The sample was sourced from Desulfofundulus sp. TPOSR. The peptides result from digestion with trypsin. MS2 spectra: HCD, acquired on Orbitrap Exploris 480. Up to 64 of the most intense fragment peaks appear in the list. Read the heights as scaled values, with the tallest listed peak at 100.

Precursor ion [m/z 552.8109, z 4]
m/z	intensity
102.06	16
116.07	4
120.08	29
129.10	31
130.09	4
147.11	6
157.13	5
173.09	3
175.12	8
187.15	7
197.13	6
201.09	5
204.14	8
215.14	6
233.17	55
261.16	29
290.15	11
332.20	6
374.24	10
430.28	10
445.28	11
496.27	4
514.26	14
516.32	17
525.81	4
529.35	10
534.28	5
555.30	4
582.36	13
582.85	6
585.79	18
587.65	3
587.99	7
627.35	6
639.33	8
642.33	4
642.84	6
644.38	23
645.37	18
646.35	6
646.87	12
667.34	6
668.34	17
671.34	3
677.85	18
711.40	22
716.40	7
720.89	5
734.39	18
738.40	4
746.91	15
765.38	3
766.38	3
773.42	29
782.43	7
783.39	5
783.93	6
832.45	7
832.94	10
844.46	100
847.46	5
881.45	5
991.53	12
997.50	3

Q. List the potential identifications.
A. ALKDQLRPQLEEAAEAAGLGK
Est. probability: 0.99
Other contenders: none

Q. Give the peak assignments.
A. immonium E at 102.06, y1-H2O+ at 129.10, y1-NH3+ at 130.09, y1+ at 147.11, a2+ at 157.13, y2+ at 204.14, y4+ at 374.24, y5+ at 445.28, y11-H2O++ at 514.26, y6+ at 516.32, b9++ at 525.81, b10++ at 582.36, y7-H2O+ at 627.35, y7+ at 645.37, b11++ at 646.87, b12++ at 711.40, y8+ at 716.40, b13-NH3++ at 738.40, b13++ at 746.91, b14++ at 782.43

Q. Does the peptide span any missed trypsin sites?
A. The enzyme failed to cut after K3, giving a count of 1.

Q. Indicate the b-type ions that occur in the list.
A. b9, b10, b11, b12, b13 and b14.

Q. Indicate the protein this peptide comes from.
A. CO-methylating acetyl-CoA synthase (SAMN02745219_00980, A0A1M6DN89, Desulfofundulus thermosubterraneus), residues 676 to 696; the same sequence is also encoded elsewhere (other genes: 1).

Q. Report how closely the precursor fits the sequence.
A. We calculate m/z 552.8050, so the error is +10.6 ppm.